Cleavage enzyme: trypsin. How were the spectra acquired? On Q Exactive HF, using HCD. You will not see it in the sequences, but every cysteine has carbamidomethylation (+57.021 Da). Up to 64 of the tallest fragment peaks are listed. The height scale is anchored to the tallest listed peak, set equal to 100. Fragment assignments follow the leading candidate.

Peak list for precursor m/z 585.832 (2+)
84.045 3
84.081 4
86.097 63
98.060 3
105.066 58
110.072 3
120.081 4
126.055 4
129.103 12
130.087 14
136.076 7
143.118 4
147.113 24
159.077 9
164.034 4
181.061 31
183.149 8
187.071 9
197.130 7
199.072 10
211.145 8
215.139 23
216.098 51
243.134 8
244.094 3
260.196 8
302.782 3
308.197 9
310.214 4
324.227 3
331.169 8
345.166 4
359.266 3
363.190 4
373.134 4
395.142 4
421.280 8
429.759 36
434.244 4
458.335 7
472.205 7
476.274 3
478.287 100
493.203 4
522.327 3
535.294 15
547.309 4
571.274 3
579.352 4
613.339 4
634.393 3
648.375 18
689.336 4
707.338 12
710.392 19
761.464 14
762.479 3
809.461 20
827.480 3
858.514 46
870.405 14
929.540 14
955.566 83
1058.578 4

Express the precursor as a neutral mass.
(m/z − 1.00728) × 2 = 1169.649 Da.

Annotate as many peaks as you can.
478.287 y9^2, 955.566 y9, 86.097 Imm-L/I, 216.098 b2, 858.514 y8, 429.759 y8^2, 147.113 y1, 215.139 internal LT, 648.375 y6, 535.294 y5, 130.087 y1-NH3, 761.464 y7, 129.103 y1-H2O, 199.072 b2-NH3, 308.197 internal PPL, 159.077 internal TG, 211.145 internal PL, 183.149 internal PL-CO, 421.280 internal PPLL, 197.130 internal LT-H2O, 84.081 Imm-K-NH3, 434.244 y4, 579.352 internal PPLLTG, 613.339 internal PLLTGM, 522.327 internal PPLLT, 324.227 internal PLL, 84.045 Imm-Q-NH3

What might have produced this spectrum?
SQPPLLTGMVK, probability 99%

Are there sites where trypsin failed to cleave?
No missed sites.

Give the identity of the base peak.
The peak at m/z 478.287 belongs to y9^2, i.e. the last 9 residues (PPLLTGMVK), charge 2+.

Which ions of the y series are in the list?
y1, y4, y5, y6, y7, y8 and y9.